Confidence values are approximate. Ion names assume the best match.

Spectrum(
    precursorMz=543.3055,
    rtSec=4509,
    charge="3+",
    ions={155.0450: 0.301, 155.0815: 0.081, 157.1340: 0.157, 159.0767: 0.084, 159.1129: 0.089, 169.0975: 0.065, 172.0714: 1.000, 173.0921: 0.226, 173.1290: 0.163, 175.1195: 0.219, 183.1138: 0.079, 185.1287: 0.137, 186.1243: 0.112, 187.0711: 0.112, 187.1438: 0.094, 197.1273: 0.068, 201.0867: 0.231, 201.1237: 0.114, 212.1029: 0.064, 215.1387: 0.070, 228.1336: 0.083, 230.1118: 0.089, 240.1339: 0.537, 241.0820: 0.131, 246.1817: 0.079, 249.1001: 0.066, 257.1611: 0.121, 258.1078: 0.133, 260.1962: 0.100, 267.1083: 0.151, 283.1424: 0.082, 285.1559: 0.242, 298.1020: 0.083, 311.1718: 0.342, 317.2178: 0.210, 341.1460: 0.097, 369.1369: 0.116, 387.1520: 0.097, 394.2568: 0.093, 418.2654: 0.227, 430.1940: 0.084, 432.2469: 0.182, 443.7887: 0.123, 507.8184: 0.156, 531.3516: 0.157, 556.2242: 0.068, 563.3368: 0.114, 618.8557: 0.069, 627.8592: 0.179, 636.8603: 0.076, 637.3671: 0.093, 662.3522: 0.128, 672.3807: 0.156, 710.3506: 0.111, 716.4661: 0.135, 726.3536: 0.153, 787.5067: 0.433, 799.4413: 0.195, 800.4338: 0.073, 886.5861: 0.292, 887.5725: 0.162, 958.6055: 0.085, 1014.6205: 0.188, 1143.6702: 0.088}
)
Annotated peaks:
260.1962  y2+ +LK
317.2178  y3+ +G
159.1129  y3++
418.2654  y4+ +T
531.3516  y5+ +I
716.4661  y6+ +K[Carbamidomethyl]
787.5067  y7+ +A
394.2568  y7++
443.7887  y8++ +V
1014.6205  y10+ +GA
507.8184  y10++
1143.6702  y11+ +E
636.8603  y12++ +E
672.3807  y13++ +A
172.0714  b2+ +GN
285.1559  b3+ +L
201.1237  y4-NH3++
563.3368  y11-H2O++
627.8592  y12-H2O++
155.0450  b2-NH3+
257.1611  a3+
157.1340  internal LA-CO
159.0767  internal TG
173.0921  internal AE-CO
185.1287  internal LA
187.0711  internal EG
187.1438  internal IT-CO
197.1273  internal IT-H2O
201.0867  internal AE
215.1387  internal IT
228.1336  internal NL
258.1078  internal EGA
387.1520  internal AEEG
637.3671  y12++ 13C
Peptide call: GNLAEEGAVAK[Carbamidomethyl]ITGLK - 0.90
Modifications: carbamidomethylation on K11
Monoisotopic mass: 1626.8941 Da
Precursor error: +0.4 ppm
Cleavages seen: 12 of 15
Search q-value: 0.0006
From protein: Dihydroxy-acid dehydratase (ilvD, Q1LJJ9)
Location: 385-400
Taxon: Cupriavidus metallidurans
Measured neutral mass: 1626.895 Da

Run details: Sample organism: Cupriavidus metallidurans CH34. Cupriavidus metallidurans CH34 and its plasmid-free derivative AE104 were challenged with a toxic metal mix or starved of metals with EDTA and compared with untreated controls. Label-free bottom-up proteomics measured the proteome changes after 3 hours (1.5 cell duplications), in soluble and membrane fractions. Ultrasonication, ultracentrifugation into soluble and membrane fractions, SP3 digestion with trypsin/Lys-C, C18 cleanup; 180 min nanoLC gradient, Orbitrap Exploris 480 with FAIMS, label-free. Sample details: medium: Tris-buffered mineral salt medium with sodium gluconate. Cleavage enzyme: trypsin. Measured on Orbitrap Exploris 480 (HCD).